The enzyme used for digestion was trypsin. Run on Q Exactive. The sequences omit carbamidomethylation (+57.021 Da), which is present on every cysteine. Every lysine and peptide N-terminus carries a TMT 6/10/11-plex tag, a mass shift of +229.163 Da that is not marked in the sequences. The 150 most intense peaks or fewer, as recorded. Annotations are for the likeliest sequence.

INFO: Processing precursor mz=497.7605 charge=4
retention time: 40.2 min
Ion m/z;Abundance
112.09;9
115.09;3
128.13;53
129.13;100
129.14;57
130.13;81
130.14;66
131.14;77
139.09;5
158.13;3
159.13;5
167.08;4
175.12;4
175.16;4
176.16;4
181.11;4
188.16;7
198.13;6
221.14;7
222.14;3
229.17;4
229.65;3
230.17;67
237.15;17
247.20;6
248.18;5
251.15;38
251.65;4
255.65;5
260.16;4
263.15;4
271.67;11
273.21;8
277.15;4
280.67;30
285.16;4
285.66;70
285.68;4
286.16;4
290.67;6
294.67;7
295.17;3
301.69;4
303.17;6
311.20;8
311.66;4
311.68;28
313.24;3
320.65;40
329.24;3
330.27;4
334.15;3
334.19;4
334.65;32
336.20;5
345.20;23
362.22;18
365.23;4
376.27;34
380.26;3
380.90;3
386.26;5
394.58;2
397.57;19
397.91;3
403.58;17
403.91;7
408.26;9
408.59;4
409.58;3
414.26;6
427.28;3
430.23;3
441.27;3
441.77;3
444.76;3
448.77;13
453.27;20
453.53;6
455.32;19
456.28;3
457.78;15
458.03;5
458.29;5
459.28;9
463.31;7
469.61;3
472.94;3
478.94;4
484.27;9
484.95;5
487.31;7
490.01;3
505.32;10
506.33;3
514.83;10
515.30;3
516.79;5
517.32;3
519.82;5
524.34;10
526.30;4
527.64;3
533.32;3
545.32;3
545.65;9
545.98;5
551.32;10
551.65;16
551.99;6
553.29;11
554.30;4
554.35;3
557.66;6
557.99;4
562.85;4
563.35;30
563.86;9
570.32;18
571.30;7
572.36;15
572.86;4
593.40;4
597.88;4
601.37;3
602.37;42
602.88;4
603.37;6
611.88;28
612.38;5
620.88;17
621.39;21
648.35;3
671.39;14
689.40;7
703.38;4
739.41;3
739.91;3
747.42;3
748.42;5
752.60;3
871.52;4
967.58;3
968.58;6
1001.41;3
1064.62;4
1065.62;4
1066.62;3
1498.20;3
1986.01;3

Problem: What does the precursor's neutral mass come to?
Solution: Multiplying (m/z − 1.00728) by 4 gives a neutral mass of 1987.013 Da.

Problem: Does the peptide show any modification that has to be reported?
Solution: Yes, report phosphorylation on S3 and phosphorylation on S7.

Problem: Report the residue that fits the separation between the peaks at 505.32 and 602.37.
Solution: Difference 97.05, in line with proline (P) (residue mass 97.05).

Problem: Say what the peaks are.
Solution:
| m/z | ion |
|---|---|
| 376.27 | y1 +K |
| 505.32 | y2 +E |
| 602.37 | y3 +P |
| 301.69 | y3(2+) |
| 345.20 | b1 +D |
| 251.15 | b2(2+) +R |
| 334.65 | b3(2+) +S(+79.97) |
| 487.31 | y2-18 |
| 671.39 | y4-98 |
| 336.20 | y4-98(2+) |
| 514.83 | y5-98(2+) |
| 563.35 | y6-98(2+) |
| 611.88 | y7-98(2+) |
| 484.27 | b2-17 |
| 570.32 | b3-98 |
| 285.66 | b3-98(2+) |
| 334.19 | b4-98(2+) |
| 112.09 | immonium R-17 |
| 230.17 | whole tag |
| 128.13 | reporter |
| 129.13 | reporter |
| 129.14 | reporter |
| 130.13 | reporter |
| 130.14 | reporter |
| 131.14 | reporter |
| 251.65 | b2(2+) isotope |
| 286.16 | b3-98(2+) isotope |
| 506.33 | y2 isotope |
| 563.86 | y6-98(2+) isotope |
| 603.37 | y3 isotope |
| 612.38 | y7-98(2+) isotope |

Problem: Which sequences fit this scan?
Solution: DRS(+79.97)PPKS(+79.97)PEK (0.99)

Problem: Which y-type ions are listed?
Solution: y1, y2 and y3.

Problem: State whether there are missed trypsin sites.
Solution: Yes, 2: after R2 and K6.